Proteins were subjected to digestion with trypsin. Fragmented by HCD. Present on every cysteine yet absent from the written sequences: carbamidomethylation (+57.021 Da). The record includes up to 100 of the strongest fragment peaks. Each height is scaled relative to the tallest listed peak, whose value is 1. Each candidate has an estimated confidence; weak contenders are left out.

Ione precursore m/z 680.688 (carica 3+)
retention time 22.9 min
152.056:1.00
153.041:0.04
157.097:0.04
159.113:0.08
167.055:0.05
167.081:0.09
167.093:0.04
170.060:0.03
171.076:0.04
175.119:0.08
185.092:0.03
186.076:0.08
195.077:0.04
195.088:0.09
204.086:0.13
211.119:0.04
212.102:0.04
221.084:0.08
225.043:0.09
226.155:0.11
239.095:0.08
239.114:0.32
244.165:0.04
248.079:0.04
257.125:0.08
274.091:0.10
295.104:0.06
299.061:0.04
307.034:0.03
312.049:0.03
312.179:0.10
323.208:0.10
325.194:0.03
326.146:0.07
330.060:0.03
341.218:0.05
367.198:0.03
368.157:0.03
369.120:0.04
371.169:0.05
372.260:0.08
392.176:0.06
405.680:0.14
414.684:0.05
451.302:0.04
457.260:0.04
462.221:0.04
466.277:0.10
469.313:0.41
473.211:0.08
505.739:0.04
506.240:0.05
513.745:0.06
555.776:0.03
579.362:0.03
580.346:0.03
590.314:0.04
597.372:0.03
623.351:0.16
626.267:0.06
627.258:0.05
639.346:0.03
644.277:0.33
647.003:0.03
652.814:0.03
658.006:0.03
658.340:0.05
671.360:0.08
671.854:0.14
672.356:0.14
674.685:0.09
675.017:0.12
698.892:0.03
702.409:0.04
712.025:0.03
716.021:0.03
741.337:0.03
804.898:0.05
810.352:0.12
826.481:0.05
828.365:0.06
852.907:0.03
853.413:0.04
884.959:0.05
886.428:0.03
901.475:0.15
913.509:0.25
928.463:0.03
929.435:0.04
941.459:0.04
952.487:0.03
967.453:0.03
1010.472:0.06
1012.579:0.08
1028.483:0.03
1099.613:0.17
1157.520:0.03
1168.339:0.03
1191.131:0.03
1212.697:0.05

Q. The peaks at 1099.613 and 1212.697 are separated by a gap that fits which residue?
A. It works out to 113.084, which fits leucine or isoleucine (L/I) (residue mass 113.084).

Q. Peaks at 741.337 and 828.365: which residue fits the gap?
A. The gap amounts to 87.028; the matching residue is serine (S) at residue mass 87.032.

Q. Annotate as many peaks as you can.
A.
469.313 → y4+
644.277 → b6+
239.114 → b2+
913.509 → y8+
1099.613 → y10+
901.475 → y17++
405.680 → b8-H2O++
675.017 → p-NH3+++
810.352 → b8-H2O+
226.155 → internal PK
323.208 → internal PPK
167.081 → internal PS-H2O
674.685 → p-H2O+++
473.211 → b4+
257.125 → internal QQ
372.260 → y3+
1012.579 → y9+
326.146 → b3+
828.365 → b8+
1010.472 → b10-H2O+
626.267 → b6-H2O+
826.481 → y7+
1212.697 → y11+
627.258 → b6-NH3+
371.169 → b7++
414.684 → b8++
506.240 → b10-H2O++ M+1
505.739 → b10-H2O++
457.260 → y8++
211.119 → a2+
157.097 → internal PS-CO
212.102 → internal NP
451.302 → y4-H2O+
462.221 → b9-H2O++
741.337 → b7+
698.892 → y13++
185.092 → internal PS
580.346 → y5-NH3+
597.372 → y5+
647.003 → y18+++
1028.483 → b10+

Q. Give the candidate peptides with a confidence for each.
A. THSFGNPSISVSTQQPPKK (99%)